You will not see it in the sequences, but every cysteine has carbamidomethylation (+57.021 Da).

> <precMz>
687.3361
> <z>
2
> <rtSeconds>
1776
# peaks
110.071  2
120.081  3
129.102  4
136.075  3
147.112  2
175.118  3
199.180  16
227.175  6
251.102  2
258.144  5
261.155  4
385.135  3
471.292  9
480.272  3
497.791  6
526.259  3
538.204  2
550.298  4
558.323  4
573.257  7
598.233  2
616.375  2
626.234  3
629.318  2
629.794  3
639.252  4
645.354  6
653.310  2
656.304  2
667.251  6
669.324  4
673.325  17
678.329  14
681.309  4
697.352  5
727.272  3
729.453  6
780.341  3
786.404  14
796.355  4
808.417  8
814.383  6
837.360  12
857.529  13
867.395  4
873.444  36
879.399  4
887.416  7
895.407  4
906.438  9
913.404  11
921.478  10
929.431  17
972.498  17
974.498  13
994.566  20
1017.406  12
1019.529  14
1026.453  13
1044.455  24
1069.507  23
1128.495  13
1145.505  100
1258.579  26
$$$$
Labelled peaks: y1 +R 175.118, y4 +TYS 526.259, y5 +F 673.325, y6 +I 786.404, y7 +S 873.444, y8 +V 972.498, y5-NH3 656.304, y9-H2O 1069.507, b4-NH3 385.135, precursor-H2O(2+) 678.329, F immonium 120.081, Y immonium 136.075
Leading candidate: QGTDVSIFTYSR
Estimated probability: 99%
Modified residues: none
Calculated monoisotopic mass: 1372.6623 Da
Explained intensity: 23%
Bond coverage: 6 of 11
Measured neutral mass: 1372.658 Da
Order not shown by the fragments: Q1-D4, T9-S11

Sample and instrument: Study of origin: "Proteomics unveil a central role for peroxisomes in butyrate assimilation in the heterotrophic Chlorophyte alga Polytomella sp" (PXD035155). The sample is from Polytomella sp. SAG 198.80. Recorded for this sample: strain: SAG 198.80; material: cells; medium: HBP medium with butyrate (1 gC/L); time: exponential growth phase. The digesting enzyme was trypsin. Acquisition was done on Q Exactive HF.